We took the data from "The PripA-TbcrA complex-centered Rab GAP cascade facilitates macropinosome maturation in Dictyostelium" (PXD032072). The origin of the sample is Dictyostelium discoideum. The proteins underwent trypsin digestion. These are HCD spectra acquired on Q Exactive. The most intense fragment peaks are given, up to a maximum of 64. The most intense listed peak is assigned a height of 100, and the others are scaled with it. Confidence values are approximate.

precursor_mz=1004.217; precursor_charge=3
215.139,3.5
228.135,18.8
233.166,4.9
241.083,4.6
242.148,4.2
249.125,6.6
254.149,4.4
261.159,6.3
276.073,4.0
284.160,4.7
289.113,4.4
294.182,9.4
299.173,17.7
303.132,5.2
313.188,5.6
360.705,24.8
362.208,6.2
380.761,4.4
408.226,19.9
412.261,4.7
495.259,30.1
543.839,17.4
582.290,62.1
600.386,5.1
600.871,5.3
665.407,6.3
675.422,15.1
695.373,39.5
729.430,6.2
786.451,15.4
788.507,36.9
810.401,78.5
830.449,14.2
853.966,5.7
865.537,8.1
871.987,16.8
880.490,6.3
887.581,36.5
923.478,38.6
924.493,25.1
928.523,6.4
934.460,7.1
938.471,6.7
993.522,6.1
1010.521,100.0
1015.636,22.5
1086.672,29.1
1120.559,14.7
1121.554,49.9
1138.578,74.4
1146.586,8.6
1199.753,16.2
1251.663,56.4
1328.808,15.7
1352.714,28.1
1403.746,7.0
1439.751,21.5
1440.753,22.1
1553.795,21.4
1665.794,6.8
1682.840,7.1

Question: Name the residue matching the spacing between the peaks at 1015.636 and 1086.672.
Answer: The interval measures 71.036 and matches alanine (A), residue mass 71.037.

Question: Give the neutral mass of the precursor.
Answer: 3009.629 Da, obtained as 3 × (m/z − 1.00728).

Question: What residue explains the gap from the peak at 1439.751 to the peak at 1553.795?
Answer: A gap of 114.044 fits asparagine (N), residue mass 114.043.

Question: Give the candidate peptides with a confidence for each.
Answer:
1. KKGITFIVQALEENSTLQSIDLSSNFK | confident

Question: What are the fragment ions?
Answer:
m/z 215.14: int IT
m/z 228.14: int VQ
m/z 249.13: int TF
m/z 289.11: int SSN
m/z 294.18: y2+
m/z 299.17: int VQA
m/z 303.13: int NST
m/z 313.19: int QAL
m/z 362.21: int ITF
m/z 408.23: y3+
m/z 412.26: int IVQA
m/z 495.26: y4+
m/z 543.84: b10++
m/z 582.29: y5+
m/z 600.39: b11++
m/z 675.42: b6+
m/z 695.37: y6+
m/z 729.43: b13++
m/z 786.45: b14++
m/z 788.51: b7+
m/z 810.40: y7+
m/z 871.99: b16-NH3++
m/z 880.49: b16++
m/z 887.58: b8+
m/z 923.48: y8+
m/z 928.52: b17-NH3++
m/z 1010.52: y9+
m/z 1015.64: b9+
m/z 1086.67: b10+
m/z 1120.56: y10-H2O+
m/z 1121.55: y10-NH3+
m/z 1138.58: y10+
m/z 1199.75: b11+
m/z 1251.66: y11+
m/z 1328.81: b12+
m/z 1352.71: y12+
m/z 1439.75: y13+
m/z 1440.75: y13+ iso1
m/z 1553.80: y14+
m/z 1665.79: y15-NH3+
m/z 1682.84: y15+

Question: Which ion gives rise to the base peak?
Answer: m/z 1010.521 represents y9+, namely the last 9 residues (SIDLSSNFK), charge 1+.

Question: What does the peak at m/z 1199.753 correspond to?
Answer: At m/z 1199.753 the ion is b11+, which denotes the first 11 residues (KKGITFIVQAL), charge 1+.